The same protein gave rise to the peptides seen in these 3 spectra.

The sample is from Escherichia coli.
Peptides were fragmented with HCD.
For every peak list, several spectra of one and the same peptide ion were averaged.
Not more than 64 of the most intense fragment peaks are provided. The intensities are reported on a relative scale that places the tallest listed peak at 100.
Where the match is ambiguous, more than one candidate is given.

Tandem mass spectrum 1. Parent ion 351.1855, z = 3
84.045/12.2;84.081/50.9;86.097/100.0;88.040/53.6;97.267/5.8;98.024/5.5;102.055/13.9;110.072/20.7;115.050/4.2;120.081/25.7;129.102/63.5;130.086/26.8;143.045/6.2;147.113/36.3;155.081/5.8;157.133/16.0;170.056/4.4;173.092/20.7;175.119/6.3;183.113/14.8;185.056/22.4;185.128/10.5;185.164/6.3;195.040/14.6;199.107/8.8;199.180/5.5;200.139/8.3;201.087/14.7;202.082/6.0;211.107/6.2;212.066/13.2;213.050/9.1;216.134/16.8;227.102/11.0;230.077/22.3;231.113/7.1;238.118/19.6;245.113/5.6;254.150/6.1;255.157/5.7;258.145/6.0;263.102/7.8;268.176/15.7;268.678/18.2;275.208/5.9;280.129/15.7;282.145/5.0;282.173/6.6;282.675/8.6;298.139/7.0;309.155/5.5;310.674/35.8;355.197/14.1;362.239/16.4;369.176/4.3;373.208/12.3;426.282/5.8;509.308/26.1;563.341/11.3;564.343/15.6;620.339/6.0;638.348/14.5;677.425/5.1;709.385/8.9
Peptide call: DNLAEFSKK
ID confidence: 99%
Other possibilities: -
Ion assignments:
- 147.113: y1 +K
- 275.208: y2 +K
- 362.239: y3 +S
- 509.308: y4 +F
- 255.157: y4^2+
- 638.348: y5 +E
- 709.385: y6 +A
- 355.197: y6^2+
- 230.077: b2 +DN
- 129.102: y1-H2O
- 130.086: y1-NH3
- 620.339: y5-H2O
- 310.674: y5-H2O^2+
- 212.066: b2-H2O
- 213.050: b2-NH3
- 88.040: a1
- 202.082: a2
- 157.133: int. LA-CO
- 173.092: int. AE-CO
- 185.128: int. LA
- 201.087: int. AE
- 216.134: int. SK
- 84.045: E-H2O immonium
- 84.081: K-NH3 immonium
- 86.097: L/I immonium
- 102.055: E immonium
- 120.081: F immonium

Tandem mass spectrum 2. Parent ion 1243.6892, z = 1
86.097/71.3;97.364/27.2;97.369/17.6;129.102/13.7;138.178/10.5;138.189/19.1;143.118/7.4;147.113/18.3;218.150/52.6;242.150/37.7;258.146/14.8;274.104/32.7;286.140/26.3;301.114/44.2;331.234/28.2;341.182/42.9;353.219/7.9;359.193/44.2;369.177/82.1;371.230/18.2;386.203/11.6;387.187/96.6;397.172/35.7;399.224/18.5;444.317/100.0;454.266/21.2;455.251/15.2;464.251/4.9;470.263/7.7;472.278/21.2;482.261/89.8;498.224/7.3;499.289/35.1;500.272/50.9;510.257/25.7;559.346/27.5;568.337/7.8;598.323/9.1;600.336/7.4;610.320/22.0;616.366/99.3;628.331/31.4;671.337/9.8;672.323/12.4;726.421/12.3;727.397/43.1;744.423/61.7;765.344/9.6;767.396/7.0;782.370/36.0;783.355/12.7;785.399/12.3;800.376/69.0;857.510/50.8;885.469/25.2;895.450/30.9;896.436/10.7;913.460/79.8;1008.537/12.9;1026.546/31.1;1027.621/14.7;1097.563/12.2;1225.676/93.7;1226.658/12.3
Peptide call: ESGIIQGDLIAK
ID confidence: 99%
Other possibilities: -
Ion assignments:
- 147.113: y1 +K
- 218.150: y2 +A
- 331.234: y3 +I
- 444.317: y4 +L
- 559.346: y5 +D
- 616.366: y6 +G
- 744.423: y7 +Q
- 857.510: y8 +I
- 1027.621: y10 +GI
- 274.104: b3 +ESG
- 387.187: b4 +I
- 500.272: b5 +I
- 628.331: b6 +Q
- 800.376: b8 +GD
- 913.460: b9 +L
- 1026.546: b10 +I
- 129.102: y1-H2O
- 726.421: y7-H2O
- 727.397: y7-NH3
- 610.320: b6-H2O
- 782.370: b8-H2O
- 783.355: b8-NH3
- 895.450: b9-H2O
- 896.436: b9-NH3
- 1008.537: b10-H2O
- 359.193: a4
- 472.278: a5
- 600.336: a6
- 885.469: a9
- 1225.676: precursor-H2O
- 1226.658: precursor-NH3
- 242.150: int. IQ
- 258.146: int. SGI
- 286.140: int. GDL
- 301.114: int. QGD
- 371.230: int. SGII
- 399.224: int. GDLI
- 86.097: L/I immonium

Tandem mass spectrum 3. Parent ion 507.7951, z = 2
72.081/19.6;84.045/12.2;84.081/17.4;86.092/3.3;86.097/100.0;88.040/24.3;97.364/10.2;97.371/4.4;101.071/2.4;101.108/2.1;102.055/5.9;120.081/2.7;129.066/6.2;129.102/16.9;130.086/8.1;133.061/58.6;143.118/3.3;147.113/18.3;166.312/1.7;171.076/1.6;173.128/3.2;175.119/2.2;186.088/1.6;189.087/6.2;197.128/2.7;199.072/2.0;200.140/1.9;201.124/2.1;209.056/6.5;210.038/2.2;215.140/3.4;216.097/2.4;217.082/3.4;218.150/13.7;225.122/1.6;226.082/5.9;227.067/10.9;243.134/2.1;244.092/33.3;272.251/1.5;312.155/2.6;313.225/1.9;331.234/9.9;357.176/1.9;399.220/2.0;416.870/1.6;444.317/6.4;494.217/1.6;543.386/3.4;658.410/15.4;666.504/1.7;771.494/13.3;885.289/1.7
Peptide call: DQIDVLLAK
ID confidence: 99%
Other possibilities: -
Ion assignments:
- 147.113: y1 +K
- 218.150: y2 +A
- 331.234: y3 +L
- 444.317: y4 +L
- 543.386: y5 +V
- 658.410: y6 +D
- 771.494: y7 +I
- 244.092: b2 +DQ
- 357.176: b3 +I
- 129.102: y1-H2O
- 130.086: y1-NH3
- 200.140: y2-H2O
- 201.124: y2-NH3
- 313.225: y3-H2O
- 226.082: b2-H2O
- 227.067: b2-NH3
- 88.040: a1
- 216.097: a2
- 72.081: V immonium
- 84.045: Q-NH3 immonium
- 84.081: K-NH3 immonium
- 86.097: L/I immonium
- 101.071: Q immonium
- 101.108: K immonium

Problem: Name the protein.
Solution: D-galactose/methyl-galactoside binding periplasmic protein MglB (mglB, P0AEE5).

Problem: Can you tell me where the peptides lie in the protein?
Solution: DQIDVLLAK (73-81), ESGIIQGDLIAK (137-148), DNLAEFSKK (324-332).

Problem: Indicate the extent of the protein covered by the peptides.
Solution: That is 30 of 332 residues, so 9%.